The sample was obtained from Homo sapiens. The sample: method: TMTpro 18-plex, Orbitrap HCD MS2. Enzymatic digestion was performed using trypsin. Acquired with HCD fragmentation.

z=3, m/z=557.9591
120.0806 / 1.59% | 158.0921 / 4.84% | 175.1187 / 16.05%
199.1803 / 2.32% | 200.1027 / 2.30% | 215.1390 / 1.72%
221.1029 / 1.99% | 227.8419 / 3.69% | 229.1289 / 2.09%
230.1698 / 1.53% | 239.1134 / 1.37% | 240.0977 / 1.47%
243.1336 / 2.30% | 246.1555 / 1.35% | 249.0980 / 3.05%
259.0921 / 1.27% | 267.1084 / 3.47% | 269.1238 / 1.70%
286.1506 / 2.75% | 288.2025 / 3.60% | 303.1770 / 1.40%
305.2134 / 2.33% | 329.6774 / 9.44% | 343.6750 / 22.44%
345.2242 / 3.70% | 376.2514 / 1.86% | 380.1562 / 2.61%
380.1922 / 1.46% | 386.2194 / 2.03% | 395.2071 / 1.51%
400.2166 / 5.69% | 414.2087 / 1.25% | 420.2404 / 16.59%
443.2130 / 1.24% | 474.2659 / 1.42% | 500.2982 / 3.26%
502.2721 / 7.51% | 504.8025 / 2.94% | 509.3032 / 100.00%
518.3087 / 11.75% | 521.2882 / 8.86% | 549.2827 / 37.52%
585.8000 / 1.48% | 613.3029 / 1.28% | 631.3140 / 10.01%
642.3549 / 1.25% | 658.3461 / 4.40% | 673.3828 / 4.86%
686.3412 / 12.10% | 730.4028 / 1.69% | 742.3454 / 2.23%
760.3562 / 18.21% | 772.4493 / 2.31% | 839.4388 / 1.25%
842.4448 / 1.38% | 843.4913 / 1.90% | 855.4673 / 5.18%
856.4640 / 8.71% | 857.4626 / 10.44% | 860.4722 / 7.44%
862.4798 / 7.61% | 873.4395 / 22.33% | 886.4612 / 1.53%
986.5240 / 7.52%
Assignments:
mz,ion
549.2827,b2
343.6750,b3(2+)
873.4395,y7
760.3562,y6
420.2404,b1
175.1187,y1
686.3412,b3
631.3140,y5
986.5240,y8
502.2721,y4
400.2166,b4(2+)
158.0921,y1-17
658.3461,a3
267.1084,internal EH
249.0980,internal EH-18
286.1506,y2-17
305.2134,whole tag
243.1336,internal LE
200.1027,internal AQ
742.3454,y6-18
215.1390,internal LE-28
585.8000,b7(2+)
380.1922,internal EHL
303.1770,y2
239.1134,internal EH-28
613.3029,y5-18
259.0921,internal EE
414.2087,y3-17
443.2130,internal LEEA
Rank 1: (tmtpro)-DEHLLEEAQQR [almost certain]
Modified residues: a TMTpro tag on the N-terminus
Calculated monoisotopic mass: 1670.8549 Da
Mass error: +0.4 ppm
Explained intensity: 49%
Bond coverage: 9 of 10
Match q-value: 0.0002
Organism: Homo sapiens
Residues the ladder does not order: A8-Q9